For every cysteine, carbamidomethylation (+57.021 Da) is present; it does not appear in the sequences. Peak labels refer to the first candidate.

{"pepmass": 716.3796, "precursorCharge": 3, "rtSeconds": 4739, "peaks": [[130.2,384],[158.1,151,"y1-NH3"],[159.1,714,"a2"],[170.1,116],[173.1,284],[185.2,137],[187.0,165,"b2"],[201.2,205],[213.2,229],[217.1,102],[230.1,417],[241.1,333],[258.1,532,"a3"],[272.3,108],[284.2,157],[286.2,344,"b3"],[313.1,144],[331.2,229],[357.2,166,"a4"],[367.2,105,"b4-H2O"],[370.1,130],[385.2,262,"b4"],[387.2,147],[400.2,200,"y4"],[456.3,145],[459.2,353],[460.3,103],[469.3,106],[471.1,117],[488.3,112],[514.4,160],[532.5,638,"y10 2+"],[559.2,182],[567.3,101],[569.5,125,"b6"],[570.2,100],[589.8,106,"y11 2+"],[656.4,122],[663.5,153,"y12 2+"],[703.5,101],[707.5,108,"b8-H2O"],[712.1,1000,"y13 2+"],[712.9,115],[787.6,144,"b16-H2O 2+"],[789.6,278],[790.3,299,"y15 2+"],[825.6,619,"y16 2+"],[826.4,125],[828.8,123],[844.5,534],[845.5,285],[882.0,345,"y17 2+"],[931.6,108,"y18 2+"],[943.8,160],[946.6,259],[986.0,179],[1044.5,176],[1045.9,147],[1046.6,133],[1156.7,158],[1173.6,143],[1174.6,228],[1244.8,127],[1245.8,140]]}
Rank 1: ADVVIAGVPFDTGVSYRPGAR
P(correct): 0.99
Other contenders: nothing close
Mass error: -0.1 ppm
Bond coverage: 10 of 20
Species: Mycolicibacterium smegmatis
Order not fixed by the main ion series: A1-D2, G7-V8, T12-R17, P18-R21

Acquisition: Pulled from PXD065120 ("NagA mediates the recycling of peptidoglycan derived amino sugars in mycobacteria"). The sample comes from Mycolicibacterium smegmatis. Sample details: material: whole cells; medium: Middlebrook 7H9; time: mid-exponential phase (OD600 0.8); genotype: wild type. Digested with trypsin. The data come from Orbitrap Fusion. MS2 resolution: low (0.5 m/z tolerance).